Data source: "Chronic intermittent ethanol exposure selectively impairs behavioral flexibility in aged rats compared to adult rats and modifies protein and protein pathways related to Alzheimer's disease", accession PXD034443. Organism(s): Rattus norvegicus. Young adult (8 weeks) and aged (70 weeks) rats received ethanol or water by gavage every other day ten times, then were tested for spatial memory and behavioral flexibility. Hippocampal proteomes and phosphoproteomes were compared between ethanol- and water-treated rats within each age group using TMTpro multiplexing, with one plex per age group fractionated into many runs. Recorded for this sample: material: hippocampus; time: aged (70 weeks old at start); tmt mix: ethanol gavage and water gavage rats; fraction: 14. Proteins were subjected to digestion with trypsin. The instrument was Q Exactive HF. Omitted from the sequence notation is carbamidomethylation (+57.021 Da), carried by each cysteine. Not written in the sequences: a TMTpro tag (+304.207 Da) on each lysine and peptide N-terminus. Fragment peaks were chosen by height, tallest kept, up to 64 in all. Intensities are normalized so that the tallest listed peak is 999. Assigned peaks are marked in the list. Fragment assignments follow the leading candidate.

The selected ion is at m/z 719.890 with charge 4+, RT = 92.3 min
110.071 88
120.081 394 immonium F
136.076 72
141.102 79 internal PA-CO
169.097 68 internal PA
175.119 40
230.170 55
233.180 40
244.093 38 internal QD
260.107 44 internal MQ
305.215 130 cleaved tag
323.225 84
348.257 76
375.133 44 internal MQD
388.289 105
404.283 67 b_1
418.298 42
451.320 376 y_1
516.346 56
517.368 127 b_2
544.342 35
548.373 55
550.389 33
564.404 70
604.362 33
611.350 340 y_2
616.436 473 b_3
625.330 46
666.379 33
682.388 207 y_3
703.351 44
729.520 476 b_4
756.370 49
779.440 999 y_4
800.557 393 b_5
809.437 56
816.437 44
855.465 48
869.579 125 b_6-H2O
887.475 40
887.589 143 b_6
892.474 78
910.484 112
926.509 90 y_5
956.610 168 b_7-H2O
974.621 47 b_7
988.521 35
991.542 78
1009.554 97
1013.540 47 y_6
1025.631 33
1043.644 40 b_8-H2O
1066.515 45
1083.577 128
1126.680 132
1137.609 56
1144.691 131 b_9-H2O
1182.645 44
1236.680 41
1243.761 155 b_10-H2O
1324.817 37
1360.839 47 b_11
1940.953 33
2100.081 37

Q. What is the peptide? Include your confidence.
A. VLVLASSSTVVMQDESFPACK - 0.99

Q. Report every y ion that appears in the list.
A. y1, y2, y3, y4, y5 and y6.

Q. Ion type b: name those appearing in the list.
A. b1, b2, b3, b4, b5, b6, b7 and b11.